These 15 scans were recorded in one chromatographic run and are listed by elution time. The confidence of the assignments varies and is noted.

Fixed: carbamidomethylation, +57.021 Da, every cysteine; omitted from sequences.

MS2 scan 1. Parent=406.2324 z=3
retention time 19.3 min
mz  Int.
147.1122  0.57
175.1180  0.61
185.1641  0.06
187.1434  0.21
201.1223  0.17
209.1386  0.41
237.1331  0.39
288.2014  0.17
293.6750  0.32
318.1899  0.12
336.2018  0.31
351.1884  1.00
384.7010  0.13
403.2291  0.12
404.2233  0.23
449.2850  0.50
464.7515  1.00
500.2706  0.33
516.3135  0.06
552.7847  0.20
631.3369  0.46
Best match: HVVLHDINAAK
Probability: 99%
Molecular formula: C54H89N17O15; Calculated monoisotopic mass: 1215.6724 Da; Order taken from the database: H1-V2
Ions assigned:
  147.1122 y1
  403.2291 y4
  516.3135 y5
  631.3369 y6
  384.7010 y7^2+
  237.1331 b2
  336.2018 b3
  449.2850 b4
  293.6750 b5^2+
  351.1884 b6^2+
  464.7515 b8^2+
  500.2706 b9^2+
  201.1223 y2-17
  318.1899 b3-18
  209.1386 a2

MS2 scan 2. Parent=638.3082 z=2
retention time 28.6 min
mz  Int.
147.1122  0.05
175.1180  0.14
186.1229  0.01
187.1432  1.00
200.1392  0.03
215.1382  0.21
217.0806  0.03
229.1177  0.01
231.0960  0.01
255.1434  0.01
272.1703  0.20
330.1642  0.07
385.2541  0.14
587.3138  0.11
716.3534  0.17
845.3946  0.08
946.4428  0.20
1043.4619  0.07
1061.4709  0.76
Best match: TIDTEESDIPR
Probability: 99%
Molecular formula: C52H86N14O23; Calculated monoisotopic mass: 1274.5990 Da; Order taken from the database: T1-I2, S7-D8
Ions assigned:
  175.1180 y1
  272.1703 y2
  385.2541 y3
  587.3138 y5
  716.3534 y6
  845.3946 y7
  946.4428 y8
  1061.4709 y9
  215.1382 b2
  330.1642 b3
  255.1434 y2-17
  1043.4619 y9-18
  187.1432 a2
  217.0806 internal DT
  229.1177 internal ID
  231.0960 internal TE

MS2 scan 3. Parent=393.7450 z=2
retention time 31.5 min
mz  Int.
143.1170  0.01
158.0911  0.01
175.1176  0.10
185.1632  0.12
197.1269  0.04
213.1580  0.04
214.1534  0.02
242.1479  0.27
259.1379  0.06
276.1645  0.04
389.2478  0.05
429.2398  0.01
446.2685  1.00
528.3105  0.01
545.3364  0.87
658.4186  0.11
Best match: GALVGLTR
Probability: 50%
Could also be: GAIVGLTR [50%]
The sequence fits with Ile and with Leu.
Ions assigned, taking the likeliest candidate:
  175.1176 y1
  276.1645 y2
  389.2478 y3
  446.2685 y4
  545.3364 y5
  658.4186 y6
  242.1479 b3
  158.0911 y1-17
  259.1379 y2-17
  429.2398 y4-17
  528.3105 y5-17
  214.1534 a3
  185.1632 internal LV-28
  213.1580 internal LV

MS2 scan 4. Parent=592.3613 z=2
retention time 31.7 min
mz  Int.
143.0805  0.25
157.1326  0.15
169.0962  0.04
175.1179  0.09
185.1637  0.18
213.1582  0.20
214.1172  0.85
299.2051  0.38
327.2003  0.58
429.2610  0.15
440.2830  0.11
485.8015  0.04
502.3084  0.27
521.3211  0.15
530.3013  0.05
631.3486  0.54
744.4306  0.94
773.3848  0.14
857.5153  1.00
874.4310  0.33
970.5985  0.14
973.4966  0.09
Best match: AAAILLEAQRK
Probability: 99%
Molecular formula: C52H94N16O15; Calculated monoisotopic mass: 1182.7085 Da; Order taken from the database: A8-K11
Ions assigned:
  502.3084 y4
  631.3486 y5
  744.4306 y6
  857.5153 y7
  429.2610 y7^2+
  970.5985 y8
  485.8015 y8^2+
  521.3211 y9^2+
  143.0805 b2
  214.1172 b3
  327.2003 b4
  440.2830 b5
  299.2051 a4

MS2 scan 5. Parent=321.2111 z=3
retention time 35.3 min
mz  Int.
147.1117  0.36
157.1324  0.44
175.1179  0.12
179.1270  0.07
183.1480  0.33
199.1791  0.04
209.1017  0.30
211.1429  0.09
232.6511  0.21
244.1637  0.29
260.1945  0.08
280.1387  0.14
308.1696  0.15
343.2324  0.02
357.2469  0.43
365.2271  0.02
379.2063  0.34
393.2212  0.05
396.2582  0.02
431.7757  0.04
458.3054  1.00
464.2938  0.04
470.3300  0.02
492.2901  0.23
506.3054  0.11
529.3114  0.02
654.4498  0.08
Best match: VAHAILPIK
Probability: 99%
Molecular formula: C46H80N12O10; Calculated monoisotopic mass: 960.6120 Da; Order taken from the database: none
Ions assigned:
  147.1117 y1
  260.1945 y2
  357.2469 y3
  179.1270 y3^2+
  470.3300 y4
  654.4498 y6
  396.2582 y7^2+
  431.7757 y8^2+
  308.1696 b3
  379.2063 b4
  492.2901 b5
  464.2938 a5
  280.1387 internal AHA
  393.2212 internal AHAI

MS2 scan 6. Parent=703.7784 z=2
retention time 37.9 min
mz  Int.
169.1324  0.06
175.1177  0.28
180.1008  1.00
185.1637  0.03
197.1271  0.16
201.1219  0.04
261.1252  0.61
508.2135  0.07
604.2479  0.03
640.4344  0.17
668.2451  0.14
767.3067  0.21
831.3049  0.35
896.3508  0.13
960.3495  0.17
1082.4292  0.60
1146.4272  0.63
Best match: IM(+15.99)WEYCGM(+15.99)ER
Probability: 99%
Molecular formula: C59H87N15O19S3; Calculated monoisotopic mass: 1405.5465 Da; Order taken from the database: I1-M2, G7-E9
Ions assigned:
  175.1177 y1
  508.2135 y4
  668.2451 y5
  831.3049 y6
  960.3495 y7
  1146.4272 y8
  261.1252 b2
  604.2479 y5-64
  767.3067 y6-64
  896.3508 y7-64
  1082.4292 y8-64
  197.1271 b2-64

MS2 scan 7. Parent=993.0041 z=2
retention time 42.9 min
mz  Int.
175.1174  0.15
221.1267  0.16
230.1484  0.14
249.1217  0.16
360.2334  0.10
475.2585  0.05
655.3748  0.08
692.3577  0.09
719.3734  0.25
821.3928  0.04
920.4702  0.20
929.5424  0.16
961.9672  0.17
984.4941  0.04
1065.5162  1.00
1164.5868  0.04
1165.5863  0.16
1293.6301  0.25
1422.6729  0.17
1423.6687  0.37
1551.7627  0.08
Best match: VAYTKEEVPELYESATR
Probability: 90%
Molecular formula: C88H137N21O31; Calculated monoisotopic mass: 1983.9789 Da; Order taken from the database: V1-K5, P9-E13, S14-T16
Ions assigned:
  175.1174 y1
  1065.5162 y9
  1164.5868 y10
  1293.6301 y11
  1422.6729 y12
  692.3577 b6
  821.3928 b7
  920.4702 b8
  1551.7627 b13
  984.4941 prec-17^2+
  230.1484 internal TK

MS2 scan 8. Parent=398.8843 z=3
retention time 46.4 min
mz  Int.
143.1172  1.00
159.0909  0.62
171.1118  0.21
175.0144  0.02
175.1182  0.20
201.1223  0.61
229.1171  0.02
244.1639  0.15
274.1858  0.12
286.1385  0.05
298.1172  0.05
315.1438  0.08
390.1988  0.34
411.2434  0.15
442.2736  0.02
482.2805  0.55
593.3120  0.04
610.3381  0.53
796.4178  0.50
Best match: GLDIWQAHVR
Probability: 99%
Molecular formula: C54H83N17O14; Calculated monoisotopic mass: 1193.6305 Da; Order taken from the database: G1-L2
Ions assigned:
  175.1182 y1
  274.1858 y2
  411.2434 y3
  482.2805 y4
  610.3381 y5
  796.4178 y6
  171.1118 b2
  286.1385 b3
  593.3120 y5-17
  390.1988 y6-17^2+
  143.1172 a2
  201.1223 internal LD-28
  229.1171 internal LD
  315.1438 internal WQ
  159.0909 Imm-W

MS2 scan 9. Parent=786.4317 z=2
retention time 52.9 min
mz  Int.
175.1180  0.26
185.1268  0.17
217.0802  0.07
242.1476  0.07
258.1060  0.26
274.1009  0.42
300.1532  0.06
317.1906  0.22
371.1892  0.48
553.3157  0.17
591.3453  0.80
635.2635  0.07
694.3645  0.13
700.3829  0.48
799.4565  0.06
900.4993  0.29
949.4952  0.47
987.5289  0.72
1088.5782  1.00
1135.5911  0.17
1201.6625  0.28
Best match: IAGELTSTVFHVAAR
Probability: 99%
Molecular formula: C70H114N20O21; Calculated monoisotopic mass: 1570.8467 Da; Order taken from the database: I1-A2, H11-V12
Ions assigned:
  175.1180 y1
  317.1906 y3
  553.3157 y5
  700.3829 y6
  799.4565 y7
  900.4993 y8
  987.5289 y9
  1088.5782 y10
  1201.6625 y11
  694.3645 y13^2+
  185.1268 b2
  242.1476 b3
  371.1892 b4
  258.1060 internal AGE
  300.1532 internal GEL

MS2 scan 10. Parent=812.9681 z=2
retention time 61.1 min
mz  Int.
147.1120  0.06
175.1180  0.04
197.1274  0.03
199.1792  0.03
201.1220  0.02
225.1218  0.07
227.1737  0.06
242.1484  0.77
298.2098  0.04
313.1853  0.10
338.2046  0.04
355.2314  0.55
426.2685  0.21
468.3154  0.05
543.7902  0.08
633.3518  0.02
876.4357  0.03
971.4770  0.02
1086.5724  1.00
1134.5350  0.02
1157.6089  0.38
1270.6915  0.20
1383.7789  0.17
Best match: IQLLAPLNENSTIAK
Probability: 99%
Molecular formula: C72H125N19O23; Calculated monoisotopic mass: 1623.9196 Da; Order taken from the database: I1-Q2, P6-L7, N8-E9, N10-A14
Ions assigned:
  147.1120 y1
  633.3518 y6
  876.4357 y8
  1086.5724 y10
  543.7902 y10^2+
  1157.6089 y11
  1270.6915 y12
  1383.7789 y13
  242.1484 b2
  355.2314 b3
  468.3154 b4
  201.1220 y2-17
  225.1218 b2-17
  338.2046 b3-17
  199.1792 internal LL-28
  227.1737 internal LL
  298.2098 internal LLA
  426.2685 internal QLLA

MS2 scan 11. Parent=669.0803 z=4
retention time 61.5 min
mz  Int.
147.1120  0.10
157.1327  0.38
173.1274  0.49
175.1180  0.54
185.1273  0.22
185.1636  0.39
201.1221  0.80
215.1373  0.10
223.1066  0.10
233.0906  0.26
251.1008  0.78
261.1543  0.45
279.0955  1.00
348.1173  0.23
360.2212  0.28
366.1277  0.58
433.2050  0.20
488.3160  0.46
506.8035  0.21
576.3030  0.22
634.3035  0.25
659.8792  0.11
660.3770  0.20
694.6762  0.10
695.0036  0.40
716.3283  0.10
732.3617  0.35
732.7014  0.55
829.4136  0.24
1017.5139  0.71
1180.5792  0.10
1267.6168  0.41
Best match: YDSILGRFPEEVSYDDDAIKVGGK
Probability: 90%
Molecular formula: C119H181N29O41; Calculated monoisotopic mass: 2672.2970 Da; Order taken from the database: Y1-D2, G6-V12, D15-I19
Ions assigned:
  147.1120 y1
  261.1543 y3
  360.2212 y4
  488.3160 y5
  1017.5139 y10
  1180.5792 y11
  1267.6168 y12
  634.3035 y12^2+
  694.6762 y19^3+
  732.3617 y20^3+
  279.0955 b2
  366.1277 b3
  348.1173 b3-18
  251.1008 a2
  157.1327 internal AI-28
  173.1274 internal SI-28
  185.1273 internal AI
  201.1221 internal SI
  732.7014 y20^3+ iso1

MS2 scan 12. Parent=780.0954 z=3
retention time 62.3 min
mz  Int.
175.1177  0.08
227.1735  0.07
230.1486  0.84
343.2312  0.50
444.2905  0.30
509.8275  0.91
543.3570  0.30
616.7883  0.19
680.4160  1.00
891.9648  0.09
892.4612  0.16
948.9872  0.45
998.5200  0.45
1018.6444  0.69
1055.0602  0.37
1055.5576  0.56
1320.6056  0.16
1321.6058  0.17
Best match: TKIVNSWNDFDPLKHVIVGR
Probability: 90%
Molecular formula: C107H168N30O29; Calculated monoisotopic mass: 2337.2593 Da; Order taken from the database: T1-K2, S6-D11, P12-K14, I17-G19
Ions assigned:
  175.1177 y1
  444.2905 y4
  543.3570 y5
  680.4160 y6
  1018.6444 y9
  509.8275 y9^2+
  891.9648 y15^2+
  948.9872 y16^2+
  998.5200 y17^2+
  1055.0602 y18^2+
  230.1486 b2
  343.2312 b3
  1320.6056 b11
  892.4612 y15^2+ iso1
  1055.5576 y18^2+ iso1
  1321.6058 b11 iso1

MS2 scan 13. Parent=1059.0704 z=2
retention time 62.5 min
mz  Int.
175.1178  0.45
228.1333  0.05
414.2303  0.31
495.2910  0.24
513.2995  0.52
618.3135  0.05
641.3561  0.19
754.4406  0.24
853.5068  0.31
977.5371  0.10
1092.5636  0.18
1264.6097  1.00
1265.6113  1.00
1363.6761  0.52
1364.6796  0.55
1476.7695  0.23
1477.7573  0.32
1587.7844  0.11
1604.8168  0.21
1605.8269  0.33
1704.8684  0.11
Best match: LGDKVQLVGDDLFVTNVER
Probability: 99%
Molecular formula: C93H153N25O31; Calculated monoisotopic mass: 2116.1164 Da; Order taken from the database: L1-K4, G9-D10, L12-V14, T15-E18
Ions assigned:
  175.1178 y1
  618.3135 y5
  977.5371 y8
  1092.5636 y9
  1264.6097 y11
  1363.6761 y12
  1476.7695 y13
  1604.8168 y14
  414.2303 b4
  513.2995 b5
  641.3561 b6
  754.4406 b7
  853.5068 b8
  1587.7844 y14-17
  495.2910 b5-18
  228.1333 internal VQ
  1265.6113 y11 iso1
  1364.6796 y12 iso1
  1605.8269 y14 iso1

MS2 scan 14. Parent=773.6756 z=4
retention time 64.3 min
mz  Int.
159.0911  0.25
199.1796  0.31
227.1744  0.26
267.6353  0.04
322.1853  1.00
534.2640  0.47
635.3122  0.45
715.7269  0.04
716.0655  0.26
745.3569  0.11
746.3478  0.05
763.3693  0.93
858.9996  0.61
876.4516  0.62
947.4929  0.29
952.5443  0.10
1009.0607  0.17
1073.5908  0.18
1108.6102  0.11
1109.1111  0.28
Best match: ILEGLGVKVDRPTPLQWNQAIQTPDFR
Probability: 90%
Molecular formula: C140H223N39O40; Calculated monoisotopic mass: 3090.6615 Da; Order taken from the database: E3-Q16, W17-N18, P24-D25, F26-R27
Ions assigned:
  322.1853 y2
  534.2640 y4
  267.6353 y4^2+
  635.3122 y5
  763.3693 y6
  876.4516 y7
  947.4929 y8
  227.1744 b2
  858.9996 b16^2+
  1009.0607 b18^2+
  715.7269 b19^3+
  1108.6102 b20^2+
  745.3569 y6-18
  746.3478 y6-17
  199.1796 a2
  159.0911 Imm-W
  1109.1111 b20^2+ iso1

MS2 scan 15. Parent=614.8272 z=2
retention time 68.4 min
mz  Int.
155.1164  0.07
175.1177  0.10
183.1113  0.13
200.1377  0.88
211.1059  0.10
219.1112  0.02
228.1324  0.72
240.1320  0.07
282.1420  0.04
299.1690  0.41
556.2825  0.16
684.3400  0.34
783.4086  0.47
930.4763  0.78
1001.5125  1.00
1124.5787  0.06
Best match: NLAFVQFFSR
Probability: 99%
Molecular formula: C59H85N15O14; Calculated monoisotopic mass: 1227.6400 Da; Order taken from the database: N1-L2, F7-S9
Ions assigned:
  175.1177 y1
  556.2825 y4
  684.3400 y5
  783.4086 y6
  930.4763 y7
  1001.5125 y8
  228.1324 b2
  299.1690 b3
  211.1059 b2-17
  282.1420 b3-17
  200.1377 a2
  219.1112 internal AF

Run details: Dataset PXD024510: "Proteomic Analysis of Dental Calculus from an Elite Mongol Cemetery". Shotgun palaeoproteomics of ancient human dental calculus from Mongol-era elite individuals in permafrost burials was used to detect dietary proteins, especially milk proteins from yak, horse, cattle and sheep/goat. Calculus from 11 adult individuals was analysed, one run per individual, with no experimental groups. Recorded for this sample: organism: Homo sapiens; material: dental calculus (archaeological); extract: SP3 protein extraction, trypsin digest. The peptides come from proteins digested with trypsin.